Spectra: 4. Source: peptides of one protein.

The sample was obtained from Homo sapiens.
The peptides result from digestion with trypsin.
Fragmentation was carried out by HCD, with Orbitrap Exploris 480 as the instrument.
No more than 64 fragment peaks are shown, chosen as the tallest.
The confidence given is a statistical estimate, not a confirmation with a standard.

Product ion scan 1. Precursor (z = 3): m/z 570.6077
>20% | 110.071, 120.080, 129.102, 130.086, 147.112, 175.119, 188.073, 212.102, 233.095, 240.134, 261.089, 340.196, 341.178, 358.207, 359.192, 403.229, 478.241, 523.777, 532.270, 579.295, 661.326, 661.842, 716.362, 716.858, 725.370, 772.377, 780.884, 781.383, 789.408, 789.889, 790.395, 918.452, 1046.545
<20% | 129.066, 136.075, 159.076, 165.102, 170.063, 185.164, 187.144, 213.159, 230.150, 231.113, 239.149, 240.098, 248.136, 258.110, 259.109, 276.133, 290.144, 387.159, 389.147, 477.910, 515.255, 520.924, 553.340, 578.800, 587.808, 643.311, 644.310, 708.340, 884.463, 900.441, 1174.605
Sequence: MEQFQKEKEELDR
Confidence: firm, 99%
Matched peaks: 175.12 y1, 716.86 y11-NH3²⁺, 233.10 a2, 918.45 y7, 790.40 y12²⁺ isotope, 789.89 y12²⁺, 789.41 y6, 120.08 immonium F, 1046.55 y8, 532.27 y4, 716.36 y11-H2O²⁺, 261.09 b2, 781.38 y12-NH3²⁺, 579.30 y9-NH3²⁺, 780.88 y12-H2O²⁺, 772.38 y6-NH3, 523.78 y8²⁺, 403.23 y3, 725.37 y11²⁺, 276.13 int. QF, 578.80 y9-H2O²⁺, 1174.61 y9, 240.10 int. EQ-H2O, 900.44 y7-H2O, 258.11 int. EQ, 389.15 b3, 587.81 y9²⁺, 290.14 y2

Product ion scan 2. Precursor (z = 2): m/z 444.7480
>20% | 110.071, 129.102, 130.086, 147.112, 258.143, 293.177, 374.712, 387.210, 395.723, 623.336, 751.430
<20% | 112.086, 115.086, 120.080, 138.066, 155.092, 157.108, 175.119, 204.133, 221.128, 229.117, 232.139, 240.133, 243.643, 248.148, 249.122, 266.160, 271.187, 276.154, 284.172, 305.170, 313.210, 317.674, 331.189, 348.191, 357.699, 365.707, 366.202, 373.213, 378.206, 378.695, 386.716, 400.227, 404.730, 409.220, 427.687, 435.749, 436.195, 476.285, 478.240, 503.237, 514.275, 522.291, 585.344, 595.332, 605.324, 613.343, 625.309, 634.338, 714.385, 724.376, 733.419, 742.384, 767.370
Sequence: HKTFVEK
Confidence: firm, 99%
Matched peaks: 110.07 immonium H, 129.10 y1-H2O, 147.11 y1, 130.09 y1-NH3, 623.34 y5, 258.14 y2-H2O, 751.43 y6, 266.16 b2, 276.15 y2, 249.12 int. TF, 613.34 b5, 248.15 b2-H2O, 742.38 b6, 605.32 y5-H2O, 348.19 int. TFV, 120.08 immonium F, 585.34 a5, 724.38 b6-H2O, 221.13 int. TF-CO, 595.33 b5-H2O, 476.29 int. KTFV, 522.29 y4, 514.28 b4, 733.42 y6-H2O, 714.39 a6, 229.12 int. VE

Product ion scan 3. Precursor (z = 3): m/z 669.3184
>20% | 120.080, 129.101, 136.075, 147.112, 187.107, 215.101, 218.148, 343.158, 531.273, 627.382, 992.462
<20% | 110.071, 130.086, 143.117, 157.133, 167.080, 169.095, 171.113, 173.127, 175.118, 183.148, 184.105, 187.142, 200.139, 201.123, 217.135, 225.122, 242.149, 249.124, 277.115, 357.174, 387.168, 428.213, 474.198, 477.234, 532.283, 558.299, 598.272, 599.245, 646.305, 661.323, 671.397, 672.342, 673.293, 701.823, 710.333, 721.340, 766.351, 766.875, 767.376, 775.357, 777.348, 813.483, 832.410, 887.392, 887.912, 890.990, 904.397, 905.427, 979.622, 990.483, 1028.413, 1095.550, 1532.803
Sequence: DVQMLQDAISKMDPTDAK
Confidence: firm, 99%
Matched peaks: 187.11 a2, 531.27 y5, 129.10 y1-H2O, 147.11 y1, 218.15 y2, 215.10 b2, 992.46 y9, 343.16 b3, 130.09 y1-NH3, 832.41 y15²⁺, 777.35 y7, 646.31 y6, 767.38 y14²⁺ isotope, 201.12 y2-NH3, 710.33 y13²⁺, 200.14 y2-H2O, 905.43 y8, 887.91 y16-NH3²⁺, 766.88 y14²⁺, 357.17 int. LQD, 428.21 int. LQDA, 474.20 b4, 701.82 y13-NH3²⁺, 242.15 int. LQ

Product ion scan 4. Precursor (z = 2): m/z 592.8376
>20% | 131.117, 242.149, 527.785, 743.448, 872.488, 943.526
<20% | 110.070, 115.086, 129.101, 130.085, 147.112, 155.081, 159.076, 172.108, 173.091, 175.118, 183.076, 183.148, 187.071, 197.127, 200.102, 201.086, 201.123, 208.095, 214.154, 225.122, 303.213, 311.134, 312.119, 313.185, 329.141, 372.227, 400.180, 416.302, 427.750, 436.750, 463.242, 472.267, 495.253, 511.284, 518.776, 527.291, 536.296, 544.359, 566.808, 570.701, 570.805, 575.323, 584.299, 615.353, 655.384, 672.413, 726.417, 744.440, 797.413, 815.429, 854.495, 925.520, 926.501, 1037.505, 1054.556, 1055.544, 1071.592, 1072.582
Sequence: LQAEAQQLRK
Confidence: firm, 99%
Matched peaks: 943.53 y8, 242.15 b2, 743.45 y6, 872.49 y7, 527.79 y9-NH3²⁺, 527.29 y9-H2O²⁺, 225.12 b2-NH3, 129.10 y1-H2O, 672.41 y5, 472.27 y8²⁺, 926.50 y8-NH3, 313.19 b3, 1054.56 y9-NH3, 544.36 y4, 147.11 y1, 536.30 y9²⁺, 1071.59 y9, 303.21 y2, 130.09 y1-NH3, 372.23 y6²⁺, 200.10 int. QA, 655.38 y5-NH3, 726.42 y6-NH3, 201.09 int. AE, 214.15 a2, 172.11 int. QA-CO, 925.52 y8-H2O, 329.14 int. QAE, 183.08 int. AE-H2O, 311.13 int. QAE-H2O, 436.75 y7²⁺, 173.09 int. AE-CO, 400.18 int. QAEA, 495.25 b5-H2O

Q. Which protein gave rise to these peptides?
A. Hsp90 co-chaperone Cdc37 (CDC37, Q16543).

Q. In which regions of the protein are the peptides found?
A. MEQFQKEKEELDR (40-52), LQAEAQQLRK (84-93), HKTFVEK (148-154), DVQMLQDAISKMDPTDAK (313-330).

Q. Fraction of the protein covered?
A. A total of 48 of 378 residues (13%).